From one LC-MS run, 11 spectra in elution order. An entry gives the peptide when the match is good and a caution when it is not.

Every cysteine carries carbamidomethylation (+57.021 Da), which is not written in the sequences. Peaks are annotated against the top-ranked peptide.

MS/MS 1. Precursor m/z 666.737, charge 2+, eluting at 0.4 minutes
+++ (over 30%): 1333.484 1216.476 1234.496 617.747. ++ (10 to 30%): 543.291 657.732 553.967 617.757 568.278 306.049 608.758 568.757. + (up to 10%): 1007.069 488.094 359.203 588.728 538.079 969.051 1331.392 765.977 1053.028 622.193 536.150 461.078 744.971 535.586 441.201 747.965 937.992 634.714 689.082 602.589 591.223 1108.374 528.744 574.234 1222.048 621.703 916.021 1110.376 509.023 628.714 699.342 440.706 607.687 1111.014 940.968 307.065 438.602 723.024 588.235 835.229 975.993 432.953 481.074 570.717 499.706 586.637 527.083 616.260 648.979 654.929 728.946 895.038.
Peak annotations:
y3	359.20
y5	543.29
y10	1108.37
b5	536.15
y7-H3PO4	699.34
y11-H3PO4^2+	574.23
precursor-H3PO4^2+	617.75
precursor-H2O^2+	657.73
Peptide: SHS[+79.9663]GSSS[+79.9663]PSPSR
Match confidence: low, 40%
Also possible: SHS[+79.9663]GSS[+79.9663]SPSPSR - very low, 15%; SHSGS[+79.9663]SS[+79.9663]PSPSR - very low, 10%; S[+79.9663]HSGSSS[+79.9663]PSPSR - very low, 10%; other - very low, 25%
Positional isomers that this scan does not fully resolve.

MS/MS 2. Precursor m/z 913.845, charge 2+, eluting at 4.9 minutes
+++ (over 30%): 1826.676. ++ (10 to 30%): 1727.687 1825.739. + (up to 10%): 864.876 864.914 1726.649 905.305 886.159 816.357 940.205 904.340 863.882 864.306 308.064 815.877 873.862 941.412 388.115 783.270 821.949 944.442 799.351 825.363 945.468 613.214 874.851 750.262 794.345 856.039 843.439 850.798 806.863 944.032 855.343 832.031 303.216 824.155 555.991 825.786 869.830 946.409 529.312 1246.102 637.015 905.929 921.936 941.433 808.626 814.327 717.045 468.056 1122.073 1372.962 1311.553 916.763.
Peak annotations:
y2	303.22
y4	529.31
y6	825.36
y11	1311.55
y14-H3PO4^2+	814.33
precursor	1826.68
Peptide: TS[+79.9663]CSGSGERES[+79.9663]PERK
Match confidence: low, 40%
Also possible: TSCS[+79.9663]GSGERES[+79.9663]PERK - very low, 25%; TSCSGS[+79.9663]GERES[+79.9663]PERK - very low, 10%; other - very low, 25%
Positional isomers that this scan does not fully resolve.

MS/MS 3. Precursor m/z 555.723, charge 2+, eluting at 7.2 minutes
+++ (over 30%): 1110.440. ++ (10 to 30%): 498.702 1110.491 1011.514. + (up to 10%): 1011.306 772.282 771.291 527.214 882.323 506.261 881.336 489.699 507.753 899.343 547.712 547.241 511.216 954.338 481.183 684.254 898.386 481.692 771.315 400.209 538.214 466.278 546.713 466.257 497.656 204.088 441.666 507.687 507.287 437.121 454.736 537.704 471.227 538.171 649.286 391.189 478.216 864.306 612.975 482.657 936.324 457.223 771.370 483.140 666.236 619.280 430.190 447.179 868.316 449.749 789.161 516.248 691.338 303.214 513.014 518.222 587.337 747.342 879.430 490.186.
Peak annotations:
y4	684.25
y5	771.29
y6	899.34
y7^2+	498.70
y8^2+	527.21
b8	936.32
y4-H2O	666.24
y6-H2O	881.34
y6-NH3	882.32
y6-NH3^2+	441.67
y7-H2O^2+	489.70
y7-NH3^2+	490.19
precursor-H2O^2+	546.71
precursor	1110.44
Peptide: GGPQSEHY[+79.9663]R
Match confidence: high, 99%

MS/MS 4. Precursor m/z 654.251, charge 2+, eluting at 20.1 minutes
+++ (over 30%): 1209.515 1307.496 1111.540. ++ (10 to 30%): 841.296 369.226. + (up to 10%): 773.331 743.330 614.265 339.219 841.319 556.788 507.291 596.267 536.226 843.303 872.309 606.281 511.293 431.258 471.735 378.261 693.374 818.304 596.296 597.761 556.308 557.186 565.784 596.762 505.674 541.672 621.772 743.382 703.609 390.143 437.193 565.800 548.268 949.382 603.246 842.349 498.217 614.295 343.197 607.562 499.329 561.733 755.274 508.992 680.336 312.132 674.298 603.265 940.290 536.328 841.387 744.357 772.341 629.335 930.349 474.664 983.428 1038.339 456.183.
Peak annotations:
y4	557.19
y6-H3PO4	603.27
y7-H3PO4	674.30
y7-NH3	755.27
b3-NH3	390.14
b6-H3PO4	596.30
b9-H3PO4	949.38
precursor	1307.50
Peptide: T[+79.9663]KPEASGS[+79.9663]ENK
Match confidence: fairly high, 85%
Also possible: T[+79.9663]KPEAS[+79.9663]GSENK - very low, 5%
Positional isomers that this scan does not fully resolve.

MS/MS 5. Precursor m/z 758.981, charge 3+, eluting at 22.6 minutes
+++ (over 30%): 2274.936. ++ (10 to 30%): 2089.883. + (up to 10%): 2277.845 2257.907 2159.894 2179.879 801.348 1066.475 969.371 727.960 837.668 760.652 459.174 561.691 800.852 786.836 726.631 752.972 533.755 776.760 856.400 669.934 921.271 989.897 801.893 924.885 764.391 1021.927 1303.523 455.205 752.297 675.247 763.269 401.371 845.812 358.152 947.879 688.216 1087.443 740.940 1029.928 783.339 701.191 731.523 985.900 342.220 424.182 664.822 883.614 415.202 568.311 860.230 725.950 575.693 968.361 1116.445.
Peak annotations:
y5^2+	358.15
y7^2+	459.17
y11	1303.52
y14^2+	800.85
y17^2+	1029.93
y18	2159.89
b5	675.25
b10	1116.45
y15-NH3^2+	856.40
precursor-H2O^3+	752.97
precursor	2274.94
y14^2+ M+1	801.35
Peptide: DTY[+79.9663]SKPSISGIESDDHCQR
Match confidence: fairly high, 85%
Also possible: other - very low, 15%

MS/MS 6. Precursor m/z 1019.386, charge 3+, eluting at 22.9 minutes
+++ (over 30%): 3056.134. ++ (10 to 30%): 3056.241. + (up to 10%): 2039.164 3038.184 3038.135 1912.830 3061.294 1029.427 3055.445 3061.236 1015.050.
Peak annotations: nothing assigned
Peptide: unassigned

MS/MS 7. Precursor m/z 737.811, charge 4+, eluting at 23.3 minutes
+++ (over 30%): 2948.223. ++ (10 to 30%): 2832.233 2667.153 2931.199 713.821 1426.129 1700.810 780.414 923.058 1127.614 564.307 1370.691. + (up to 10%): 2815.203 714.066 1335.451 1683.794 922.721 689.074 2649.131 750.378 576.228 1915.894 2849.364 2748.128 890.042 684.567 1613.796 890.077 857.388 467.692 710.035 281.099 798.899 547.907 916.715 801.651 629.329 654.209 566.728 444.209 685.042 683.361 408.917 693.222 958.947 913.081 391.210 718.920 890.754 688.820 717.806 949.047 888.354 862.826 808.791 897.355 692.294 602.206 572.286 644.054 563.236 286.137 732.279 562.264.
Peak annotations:
y6	683.36
y7	780.41
y10	1127.61
y10^2+	564.31
y12	1370.69
y13^2+	750.38
y14	1613.80
y15	1700.81
y17^2+	958.95
y23^3+	890.04
b11	1335.45
b20^3+	801.65
y15-NH3	1683.79
b8-H3PO4^2+	467.69
precursor	2948.22
int PHGV	391.21
Peptide: LS[+79.9663]PERSS[+79.9663]DSESNENEPHLPHGVSQR
Match confidence: low, 40%
Also possible: LS[+79.9663]PERS[+79.9663]SDSESNENEPHLPHGVSQR - low, 40%; LSPERS[+79.9663]S[+79.9663]DSESNENEPHLPHGVSQR - very low, 5%
Positional isomers that this scan does not fully resolve.

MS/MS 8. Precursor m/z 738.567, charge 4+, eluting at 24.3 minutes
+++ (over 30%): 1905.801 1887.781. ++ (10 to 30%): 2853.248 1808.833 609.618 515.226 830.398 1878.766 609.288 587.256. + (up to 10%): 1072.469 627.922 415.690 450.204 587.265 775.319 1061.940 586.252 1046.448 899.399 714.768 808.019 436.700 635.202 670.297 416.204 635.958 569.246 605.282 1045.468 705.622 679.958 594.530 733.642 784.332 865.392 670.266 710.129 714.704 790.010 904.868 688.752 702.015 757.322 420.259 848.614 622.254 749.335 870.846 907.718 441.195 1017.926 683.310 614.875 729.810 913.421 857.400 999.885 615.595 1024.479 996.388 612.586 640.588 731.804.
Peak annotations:
y12^2+	731.80
y13^2+	775.32
y16^2+	904.87
y17	1905.80
y18^2+	1017.93
b5	515.23
b6	586.25
b7	683.31
b8^2+	415.69
b10	1046.45
y17-H2O	1887.78
b9-H2O	899.40
b9-H2O^2+	450.20
Peptide: RGEGDAPFSEPGTTSTQRPS[+79.9663]S[+79.9663]PETATK
Match confidence: very low, 25%
Also possible: RGEGDAPFSEPGTTSTQRPSS[+79.9663]PET[+79.9663]ATK - very low, 20%; RGEGDAPFSEPGTTSTQRPSS[+79.9663]PETAT[+79.9663]K - very low, 15%; RGEGDAPFSEPGTTST[+79.9663]QRPSS[+79.9663]PETATK - very low, 10%; other - very low, 30%
Positional isomers that this scan does not fully resolve.

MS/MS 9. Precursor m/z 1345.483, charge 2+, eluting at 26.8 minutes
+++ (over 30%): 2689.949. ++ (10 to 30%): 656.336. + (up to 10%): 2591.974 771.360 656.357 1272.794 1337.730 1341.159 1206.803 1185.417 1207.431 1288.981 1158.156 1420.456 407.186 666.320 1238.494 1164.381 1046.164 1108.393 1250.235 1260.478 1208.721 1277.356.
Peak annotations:
y6	656.34
y7	771.36
b10	1108.39
y12-H2O	1420.46
precursor	2689.95
Peptide: NYAGEEEEEGSGS[+79.9663]S[+79.9663]EGFDPPATDR
Match confidence: very low, 15%
Also possible: NYAGEEEEEGS[+79.9663]GSS[+79.9663]EGFDPPATDR - very low, 10%; NY[+79.9663]AGEEEEEGSGSS[+79.9663]EGFDPPATDR - very low, 10%; NYAGEEEEEGS[+79.9663]GS[+79.9663]SEGFDPPATDR - very low, 10%; other - low, 55%
Positional isomers that this scan does not fully resolve.

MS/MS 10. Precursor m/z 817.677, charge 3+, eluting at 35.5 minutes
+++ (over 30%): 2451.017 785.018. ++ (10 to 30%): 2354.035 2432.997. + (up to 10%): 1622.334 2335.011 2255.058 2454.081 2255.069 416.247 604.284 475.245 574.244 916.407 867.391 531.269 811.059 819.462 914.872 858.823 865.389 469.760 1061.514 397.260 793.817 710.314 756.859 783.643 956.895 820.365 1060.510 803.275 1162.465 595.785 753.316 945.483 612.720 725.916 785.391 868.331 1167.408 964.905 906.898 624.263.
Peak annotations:
y3	475.25
y4	604.28
y7	945.48
y8	1060.51
y15^2+	964.91
b5	624.26
b6	753.32
y14-H3PO4^2+	865.39
b14-H2O^2+	858.82
precursor-H3PO4^3+	785.02
precursor	2451.02
y8 M+1	1061.51
Peptide: KNS[+79.9663]ITEIS[+79.9663]DNEDDLLEYHR
Match confidence: fairly high, 85%
Also possible: other - very low, 15%

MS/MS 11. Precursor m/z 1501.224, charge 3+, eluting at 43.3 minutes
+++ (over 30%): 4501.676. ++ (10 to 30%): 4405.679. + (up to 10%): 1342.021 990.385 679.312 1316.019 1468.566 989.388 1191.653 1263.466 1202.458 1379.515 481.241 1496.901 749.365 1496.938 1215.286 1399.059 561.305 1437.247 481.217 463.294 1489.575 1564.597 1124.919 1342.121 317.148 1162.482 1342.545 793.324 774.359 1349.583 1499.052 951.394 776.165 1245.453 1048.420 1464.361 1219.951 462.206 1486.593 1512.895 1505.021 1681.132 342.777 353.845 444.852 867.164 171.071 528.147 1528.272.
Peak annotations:
y5	561.31
y11	1245.45
y13	1489.58
y28^2+	1499.05
b3	317.15
b7	793.32
y26-H3PO4^2+	1349.58
b4-H2O	462.21
b9-H3PO4	1048.42
precursor-H3PO4^3+	1468.57
Peptide: TQSYPTDWS[+79.9663]DDESNNPFSSTDANGDSNPFDDDATS[+79.9663]GTEVR
Match confidence: very low, 10%
Also possible: TQSYPTDWS[+79.9663]DDESNNPFSSTDANGDSNPFDDDAT[+79.9663]SGTEVR - very low, 5%; TQSYPTDWSDDES[+79.9663]NNPFSSTDANGDSNPFDDDATS[+79.9663]GTEVR - very low, 5%; other - medium, 80%
Positional isomers that this scan does not fully resolve.

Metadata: Organism of origin: Homo sapiens. Sample conditions: strain: HEK293T; material: cell lysate; extract: TiO2 phosphopeptide enrichment. Digestion enzyme: trypsin.